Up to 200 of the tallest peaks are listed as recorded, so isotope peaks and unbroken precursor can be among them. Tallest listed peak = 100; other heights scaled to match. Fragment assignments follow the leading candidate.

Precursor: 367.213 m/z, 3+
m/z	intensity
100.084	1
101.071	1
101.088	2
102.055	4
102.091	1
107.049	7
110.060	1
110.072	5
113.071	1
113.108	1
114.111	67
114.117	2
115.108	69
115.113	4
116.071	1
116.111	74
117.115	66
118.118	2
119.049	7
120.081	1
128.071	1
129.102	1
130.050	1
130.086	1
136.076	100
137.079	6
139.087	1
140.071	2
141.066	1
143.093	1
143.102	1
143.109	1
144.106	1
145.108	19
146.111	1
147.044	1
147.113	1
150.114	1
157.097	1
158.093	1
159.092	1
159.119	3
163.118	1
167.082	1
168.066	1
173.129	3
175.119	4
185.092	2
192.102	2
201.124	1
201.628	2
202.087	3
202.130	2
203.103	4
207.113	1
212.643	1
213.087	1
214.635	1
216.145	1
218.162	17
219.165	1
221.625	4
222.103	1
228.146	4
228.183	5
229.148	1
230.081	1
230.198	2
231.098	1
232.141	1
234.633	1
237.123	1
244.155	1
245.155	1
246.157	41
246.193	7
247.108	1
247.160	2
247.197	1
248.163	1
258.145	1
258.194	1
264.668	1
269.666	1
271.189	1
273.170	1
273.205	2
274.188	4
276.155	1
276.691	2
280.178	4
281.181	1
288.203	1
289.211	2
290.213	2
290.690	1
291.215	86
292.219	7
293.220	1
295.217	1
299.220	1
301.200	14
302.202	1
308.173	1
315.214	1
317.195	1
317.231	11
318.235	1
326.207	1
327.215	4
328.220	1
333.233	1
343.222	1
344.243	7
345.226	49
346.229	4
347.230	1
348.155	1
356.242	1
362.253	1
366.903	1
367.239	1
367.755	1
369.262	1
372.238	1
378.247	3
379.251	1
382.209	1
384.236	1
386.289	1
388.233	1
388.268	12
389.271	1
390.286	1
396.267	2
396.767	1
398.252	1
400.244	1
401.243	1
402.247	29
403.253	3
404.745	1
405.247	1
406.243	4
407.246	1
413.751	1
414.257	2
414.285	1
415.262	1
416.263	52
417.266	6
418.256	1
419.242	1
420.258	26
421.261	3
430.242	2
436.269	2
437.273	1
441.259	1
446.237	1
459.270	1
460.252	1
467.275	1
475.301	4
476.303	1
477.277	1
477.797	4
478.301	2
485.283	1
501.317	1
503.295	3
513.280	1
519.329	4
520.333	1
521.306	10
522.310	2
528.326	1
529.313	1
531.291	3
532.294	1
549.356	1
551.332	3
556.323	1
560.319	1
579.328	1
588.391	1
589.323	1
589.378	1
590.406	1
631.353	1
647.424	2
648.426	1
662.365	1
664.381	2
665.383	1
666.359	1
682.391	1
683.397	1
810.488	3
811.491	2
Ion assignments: 291.215 [y1 +K(itraq4)], 420.258 [y2 +E], 521.306 [y3 +T], 246.157 [b1 +(itraq4)-T], 345.226 [b2 +V], 416.263 [b3 +A], 579.328 [b4 +Y], 273.205 [y1-H2O], 274.188 [y1-NH3], 402.247 [y2-H2O], 201.628 [y2-H2O²⁺], 503.295 [y3-H2O], 666.359 [y4-H2O], 327.215 [b2-H2O], 398.252 [b3-H2O], 662.365 [b5-H2O], 218.162 [a1], 317.231 [a2], 388.268 [a3], 551.332 [a4], 203.103 [internal TE-CO], 213.087 [internal TE-H2O], 231.098 [internal TE], 102.055 [imm. E], 136.076 [imm. Y], 145.108 [whole tag], 114.111 [tag reporter], 114.117 [tag reporter], 115.108 [tag reporter], 115.113 [tag reporter], 116.111 [tag reporter], 117.115 [tag reporter], 118.118 [tag reporter M+1], 137.079 [imm. Y M+1], 146.111 [whole tag M+1], 219.165 [a1 M+1], 247.160 [b1 M+1], 248.163 [b1 M+2], 292.219 [y1 M+1], 293.220 [y1 M+2], 318.235 [a2 M+1], 328.220 [b2-H2O M+1], 346.229 [b2 M+1], 347.230 [b2 M+2], 389.271 [a3 M+1], 403.253 [y2-H2O M+1], 417.266 [b3 M+1], 421.261 [y2 M+1], 522.310 [y3 M+1]
Candidate: (itraq4)-TVAYTEK(itraq4)
Confidence: 0.95
Modified residues: an iTRAQ 4-plex tag on the N-terminus and an iTRAQ 4-plex tag on K7
Calculated monoisotopic mass: 1098.6165 Da
Protein: Protein disulfide-isomerase A3 (Pdia3, P27773)
Species: Mus musculus
Observed mass: 1098.617 Da

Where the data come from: The analysed material came from Mus musculus. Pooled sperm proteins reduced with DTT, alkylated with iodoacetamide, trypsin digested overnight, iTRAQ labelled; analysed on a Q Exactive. The sample: material: sperm; itraq mix: Cmtm4 knockout and wild type. Digestion of the proteins employed trypsin. The spectra were recorded on Q Exactive.